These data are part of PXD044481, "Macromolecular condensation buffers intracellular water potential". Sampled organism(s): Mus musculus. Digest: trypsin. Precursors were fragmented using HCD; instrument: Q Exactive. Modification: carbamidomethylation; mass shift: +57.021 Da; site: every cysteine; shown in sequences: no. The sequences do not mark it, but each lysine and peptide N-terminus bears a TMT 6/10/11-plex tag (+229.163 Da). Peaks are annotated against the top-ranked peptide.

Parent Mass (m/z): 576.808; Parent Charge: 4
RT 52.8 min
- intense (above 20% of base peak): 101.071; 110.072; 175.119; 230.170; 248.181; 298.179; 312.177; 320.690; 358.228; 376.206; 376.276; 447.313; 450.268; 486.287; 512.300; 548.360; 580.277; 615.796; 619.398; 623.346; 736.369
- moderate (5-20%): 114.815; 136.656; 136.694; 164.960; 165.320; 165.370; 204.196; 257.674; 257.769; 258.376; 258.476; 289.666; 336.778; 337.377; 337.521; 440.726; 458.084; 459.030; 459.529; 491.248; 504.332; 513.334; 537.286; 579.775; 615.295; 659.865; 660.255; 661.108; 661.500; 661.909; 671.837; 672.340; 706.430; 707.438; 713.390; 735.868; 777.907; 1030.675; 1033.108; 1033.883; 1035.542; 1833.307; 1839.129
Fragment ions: y1 at 376.276, y2 at 447.313, y3 at 548.360, y4 at 619.398, y5 at 706.430, b1 at 358.228, b2 at 486.287, b3 at 623.346, b3 2+ at 312.177, b4 2+ at 376.206, b7 2+ at 579.775, b8 2+ at 615.295, b9 2+ at 671.837, b10 2+ at 735.868, immonium Q at 101.071, immonium H at 110.072, whole tag at 230.170, b7 2+ isotope at 580.277, b8 2+ isotope at 615.796, b9 2+ isotope at 672.340, b10 2+ isotope at 736.369
First choice: QQHQEQQALQQSATAK plus a sodium ion in place of a proton (+21.982 Da), site not determined, 90%
Protein match: Early endosome antigen 1 (Eea1, Q8BL66) | Protein's organism: Mus musculus | Observed mass: 2303.203 Da